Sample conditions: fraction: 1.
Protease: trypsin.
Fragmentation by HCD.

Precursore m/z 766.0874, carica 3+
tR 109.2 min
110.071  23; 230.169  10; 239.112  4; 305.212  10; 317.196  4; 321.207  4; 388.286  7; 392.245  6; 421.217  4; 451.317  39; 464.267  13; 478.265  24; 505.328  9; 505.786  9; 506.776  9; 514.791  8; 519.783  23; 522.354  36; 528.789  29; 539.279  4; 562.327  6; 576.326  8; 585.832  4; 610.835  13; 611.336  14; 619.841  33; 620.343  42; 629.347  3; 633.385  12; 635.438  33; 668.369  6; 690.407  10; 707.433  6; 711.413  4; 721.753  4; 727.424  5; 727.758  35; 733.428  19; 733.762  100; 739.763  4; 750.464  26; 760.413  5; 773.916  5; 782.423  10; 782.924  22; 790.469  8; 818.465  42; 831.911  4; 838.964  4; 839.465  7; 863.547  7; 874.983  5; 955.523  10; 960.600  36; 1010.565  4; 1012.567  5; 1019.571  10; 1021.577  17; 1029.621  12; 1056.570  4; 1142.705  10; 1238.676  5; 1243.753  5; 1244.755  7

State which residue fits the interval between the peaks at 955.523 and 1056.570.
A residue mass of 101.048, that of threonine (T), matches the observed gap of 101.047.

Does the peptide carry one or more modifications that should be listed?
Modified: yes (a TMTpro tag on the N-terminus, phosphorylation on S9 and a TMTpro tag on K15).

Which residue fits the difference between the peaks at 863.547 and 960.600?
With a residue mass of 97.053, proline (P) matches the gap of 97.053.

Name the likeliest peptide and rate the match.
  [TMTpro]-SIQGQHTIS[Phospho]PLDLAK[TMTpro], probability 99%

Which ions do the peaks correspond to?
451.317 → y1
522.354 → y2
635.438 → y3
750.464 → y4
863.547 → y5
960.600 → y6
392.245 → b1
505.328 → b2
633.385 → b3
690.407 → b4
818.465 → b5
955.523 → b6
478.265 → b6^2+
1056.570 → b7
528.789 → b7^2+
1029.621 → y7-98
1142.705 → y8-98
1243.753 → y9-98
519.783 → b7-18^2+
576.326 → b8-18^2+
1238.676 → b9-98
619.841 → b9-98^2+
668.369 → b10-98^2+
782.423 → b12-98^2+
838.964 → b13-98^2+
790.469 → a5
733.428 → parent-98^3+
760.413 → parent-17^3+
239.112 → int HT
110.071 → imm. H
305.212 → cleaved tag
620.343 → b9-98^2+ isotope
839.465 → b13-98^2+ isotope
1244.755 → y9-98 isotope

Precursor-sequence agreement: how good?
The error is -3.5 ppm relative to the theoretical m/z of 766.0901.